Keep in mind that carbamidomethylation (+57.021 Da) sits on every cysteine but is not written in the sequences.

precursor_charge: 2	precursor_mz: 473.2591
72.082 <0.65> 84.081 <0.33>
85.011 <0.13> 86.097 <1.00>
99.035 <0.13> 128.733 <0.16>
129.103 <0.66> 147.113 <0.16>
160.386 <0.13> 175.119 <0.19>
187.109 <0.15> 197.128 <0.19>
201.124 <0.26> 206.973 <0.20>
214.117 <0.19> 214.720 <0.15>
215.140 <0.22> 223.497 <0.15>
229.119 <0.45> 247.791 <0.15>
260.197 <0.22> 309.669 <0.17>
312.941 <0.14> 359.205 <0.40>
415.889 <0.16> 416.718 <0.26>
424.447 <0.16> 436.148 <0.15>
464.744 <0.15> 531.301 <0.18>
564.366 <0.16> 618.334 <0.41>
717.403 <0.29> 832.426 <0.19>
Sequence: IDVSNKNR
How sure: firm
Molecular formula: C38H68N14O14
Mass error: -0.3 ppm
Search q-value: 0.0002
Precursor neutral mass: 944.504 Da
Peaks accounted for:
- 72.082: Imm-V
- 84.081: Imm-K-NH3
- 86.097: Imm-L/I
- 175.119: y(1)
- 187.109: int VS
- 201.124: a(2)
- 229.119: b(2)
- 309.669: y(5)++
- 359.205: y(6)++
- 416.718: y(7)++
- 464.744: prec-NH3++
- 531.301: y(4)
- 618.334: y(5)
- 717.403: y(6)
- 832.426: y(7)

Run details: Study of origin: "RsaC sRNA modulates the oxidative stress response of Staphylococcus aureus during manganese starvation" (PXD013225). The sample was taken from Staphylococcus aureus. Sample conditions: material: cytoplasmic proteins; method: label-free nanoLC-MS/MS. Digested with trypsin.